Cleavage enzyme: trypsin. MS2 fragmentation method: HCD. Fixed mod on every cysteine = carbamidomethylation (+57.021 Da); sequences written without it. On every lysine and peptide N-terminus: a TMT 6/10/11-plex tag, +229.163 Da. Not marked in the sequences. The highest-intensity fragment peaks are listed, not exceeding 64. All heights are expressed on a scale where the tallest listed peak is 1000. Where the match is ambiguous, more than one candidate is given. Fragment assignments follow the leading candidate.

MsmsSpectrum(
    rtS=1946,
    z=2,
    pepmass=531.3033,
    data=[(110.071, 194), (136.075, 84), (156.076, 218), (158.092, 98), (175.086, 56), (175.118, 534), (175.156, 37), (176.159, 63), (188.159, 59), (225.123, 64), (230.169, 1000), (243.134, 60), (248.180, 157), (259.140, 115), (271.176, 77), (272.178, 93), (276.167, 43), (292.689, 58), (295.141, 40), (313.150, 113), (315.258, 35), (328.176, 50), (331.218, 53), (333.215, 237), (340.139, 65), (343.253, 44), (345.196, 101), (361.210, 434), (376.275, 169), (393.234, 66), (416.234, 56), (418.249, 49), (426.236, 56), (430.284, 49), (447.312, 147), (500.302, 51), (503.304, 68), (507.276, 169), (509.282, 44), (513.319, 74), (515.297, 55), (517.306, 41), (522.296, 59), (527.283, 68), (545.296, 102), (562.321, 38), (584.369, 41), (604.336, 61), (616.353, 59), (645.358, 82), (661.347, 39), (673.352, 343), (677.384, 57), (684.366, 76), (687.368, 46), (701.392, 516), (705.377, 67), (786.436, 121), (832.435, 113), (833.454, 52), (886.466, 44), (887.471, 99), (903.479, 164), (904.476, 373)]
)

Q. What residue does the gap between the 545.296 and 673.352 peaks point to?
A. Subtraction gives 128.056, which matches the residue mass of glutamine (Q) (128.059).

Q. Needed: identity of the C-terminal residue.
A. R, that is, arginine.

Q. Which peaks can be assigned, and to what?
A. 175.12 = y1, 276.17 = y2, 517.31 = y4, 604.34 = y5, 701.39 = y6, 361.21 = b1, 545.30 = b3, 673.35 = b4, 786.44 = b5, 887.47 = b6, 158.09 = y1-17, 259.14 = y2-17, 684.37 = y6-17, 527.28 = b3-18, 333.22 = a1, 645.36 = a4, 522.30 = precursor-18(2+), 295.14 = PSQ-18 internal, 313.15 = PSQ internal, 426.24 = PSQI internal, 230.17 = cleaved tag

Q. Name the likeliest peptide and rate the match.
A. MPSQITR (prob. 99%)

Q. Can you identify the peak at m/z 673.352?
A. Peak at m/z 673.352, assigned b4: the first 4 residues (MPSQ), charge 1+.